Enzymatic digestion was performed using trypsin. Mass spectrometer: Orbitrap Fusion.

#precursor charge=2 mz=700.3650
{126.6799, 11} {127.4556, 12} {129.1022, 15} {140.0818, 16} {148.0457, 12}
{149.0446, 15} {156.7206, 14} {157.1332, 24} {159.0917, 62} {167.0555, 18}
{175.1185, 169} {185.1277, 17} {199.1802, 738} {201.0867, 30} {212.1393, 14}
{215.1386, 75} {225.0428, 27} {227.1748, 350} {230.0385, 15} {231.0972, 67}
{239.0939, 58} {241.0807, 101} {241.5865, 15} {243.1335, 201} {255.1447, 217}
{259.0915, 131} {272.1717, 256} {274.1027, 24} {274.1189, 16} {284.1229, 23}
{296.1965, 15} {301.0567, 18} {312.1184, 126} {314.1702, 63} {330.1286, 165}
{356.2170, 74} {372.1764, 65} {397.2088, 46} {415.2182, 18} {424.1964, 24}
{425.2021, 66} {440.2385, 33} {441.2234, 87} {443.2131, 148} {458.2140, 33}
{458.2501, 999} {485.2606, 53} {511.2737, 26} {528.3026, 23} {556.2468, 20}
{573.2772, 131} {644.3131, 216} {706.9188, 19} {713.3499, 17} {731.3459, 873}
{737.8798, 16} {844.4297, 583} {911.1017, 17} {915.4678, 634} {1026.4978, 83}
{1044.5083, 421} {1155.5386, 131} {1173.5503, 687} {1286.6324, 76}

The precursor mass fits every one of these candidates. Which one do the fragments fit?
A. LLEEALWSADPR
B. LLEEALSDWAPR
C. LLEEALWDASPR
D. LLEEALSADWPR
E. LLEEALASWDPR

D, which is LLEEALSADWPR. The number of matched b and y ions is 11 for A, 12 for B, 11 for C, 14 for D and 12 for E.

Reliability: confident, 99%
Peak labels:
  157.1332 int(AL-CO)
  159.0917 imm. W
  175.1185 y1
  185.1277 int(AL)
  199.1802 a2
  201.0867 int(EA)
  215.1386 int(LE-CO)
  227.1748 b2
  231.0972 int(EE-CO)
  241.0807 int(EE-H2O)
  243.1335 int(LE)
  255.1447 y2-NH3
  259.0915 int(EE)
  272.1717 y2
  274.1027 int(SAD)
  312.1184 int(EEA-H2O)
  314.1702 int(EAL)
  330.1286 int(EEA)
  356.2170 b3
  372.1764 int(LEE)
  440.2385 y3-H2O
  441.2234 y3-NH3
  443.2131 int(LEEA)
  458.2501 y3
  485.2606 b4
  556.2468 y4-NH3
  573.2772 y4
  644.3131 y5
  731.3459 y6
  844.4297 y7
  915.4678 y8
  1026.4978 y9-H2O
  1044.5083 y9
  1155.5386 y10-H2O
  1173.5503 y10
  1286.6324 y11